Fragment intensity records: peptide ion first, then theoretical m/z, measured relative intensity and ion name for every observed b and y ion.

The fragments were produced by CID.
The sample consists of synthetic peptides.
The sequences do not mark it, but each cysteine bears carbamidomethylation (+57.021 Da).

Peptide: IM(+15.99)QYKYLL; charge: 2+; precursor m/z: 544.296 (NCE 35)
245.186 7 y2
261.127 16 b2
389.185 9 b3
408.249 8 y3
422.207 22 b6^2+
478.749 100 b7^2+
487.754 55 y7^2+
536.344 19 y4
552.249 11 b4
680.344 6 b5
699.408 20 y5
827.466 45 y6
843.407 35 b6
956.491 53 b7
974.502 5 y7

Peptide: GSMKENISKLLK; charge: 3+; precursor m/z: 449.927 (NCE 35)
145.061 5 b2
147.113 10 y1
260.197 10 y2
294.708 15 y5^2+
351.250 5 y6^2+
373.281 20 y3
380.687 15 b7^2+
404.196 10 b4
408.271 25 y7^2+
424.203 10 b8^2+
472.792 10 y8^2+
501.376 15 y4
533.239 10 b5
536.840 40 y9^2+
544.792 10 b10^2+
588.408 90 y5
601.334 45 b11^2+
602.360 100 y10^2+
645.876 10 y11^2+
647.282 50 b6
760.366 10 b7

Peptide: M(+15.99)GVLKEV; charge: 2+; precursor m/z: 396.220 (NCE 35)
118.086 5 y1
205.064 22 b2
247.129 5 y2
294.192 1 y5^2+
304.133 79 b3
337.681 19 b6^2+
375.224 34 y3
417.217 14 b4
488.308 100 y4
545.312 9 b5
587.376 11 y5
644.398 11 y6
674.354 38 b6

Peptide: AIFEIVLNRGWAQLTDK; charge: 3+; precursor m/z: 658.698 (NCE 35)
332.197 3 b3
363.187 1 y3
431.227 1 y7^2+
461.239 6 b4
476.271 2 y4
528.814 22 b9^2+
537.788 3 y9^2+
557.324 5 b10^2+
574.324 9 b5
594.810 15 y10^2+
604.330 4 y5
650.364 8 b11^2+
651.352 23 y11^2+
673.392 5 b6
675.367 15 y6
685.883 2 b12^2+
700.886 19 y12^2+
749.912 5 b13^2+
757.428 26 y13^2+
786.476 8 b7
806.454 2 b14^2+
821.949 21 y14^2+
856.978 2 b15^2+
861.446 6 y7
895.483 100 y15^2+
900.519 1 b8
914.491 1 b16^2+
918.468 13 y8
1056.620 1 b9
1113.641 3 b10

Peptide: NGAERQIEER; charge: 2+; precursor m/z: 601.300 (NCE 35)
175.119 10 y1
243.109 7 b3
304.162 81 y2
415.728 24 y6^2+
433.204 10 y3
515.767 2 y8^2+
528.253 10 b5
544.278 10 y9^2+
546.288 10 y4
656.311 10 b6
674.347 12 y5
769.395 12 b7
830.448 2 y6
898.438 100 b8
959.490 2 y7
1027.480 31 b9